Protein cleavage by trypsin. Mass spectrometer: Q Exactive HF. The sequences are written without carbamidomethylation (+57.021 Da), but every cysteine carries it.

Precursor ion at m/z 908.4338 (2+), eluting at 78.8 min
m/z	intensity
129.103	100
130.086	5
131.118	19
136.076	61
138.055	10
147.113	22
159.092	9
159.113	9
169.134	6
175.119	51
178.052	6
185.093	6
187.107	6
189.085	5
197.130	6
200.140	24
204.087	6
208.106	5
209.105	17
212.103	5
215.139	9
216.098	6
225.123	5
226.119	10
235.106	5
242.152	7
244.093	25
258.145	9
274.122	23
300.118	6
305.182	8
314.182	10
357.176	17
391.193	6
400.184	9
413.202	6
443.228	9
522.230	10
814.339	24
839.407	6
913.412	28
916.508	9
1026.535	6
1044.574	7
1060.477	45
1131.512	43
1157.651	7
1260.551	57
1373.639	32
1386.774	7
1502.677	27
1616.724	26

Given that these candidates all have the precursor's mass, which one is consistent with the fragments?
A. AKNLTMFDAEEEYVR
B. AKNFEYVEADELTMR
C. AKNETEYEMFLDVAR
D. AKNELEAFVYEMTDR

AKNELEAFVYEMTDR, option D. In terms of matched b and y ions, the counts are 5 for A, 5 for B, 7 for C and 14 for D.

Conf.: 0.99
Annotation: {"imm. Y": 136.076, "y1": 175.119, "b2": 200.140, "int. NE-CO": 216.098, "int. NE": 244.093, "b3": 314.182, "int. NEL": 357.176, "y3": 391.193, "b4": 443.228, "y4": 522.230, "y6": 814.339, "y7": 913.412, "y8": 1060.477, "y9": 1131.512, "y10": 1260.551, "y11": 1373.639, "y12": 1502.677, "y13": 1616.724}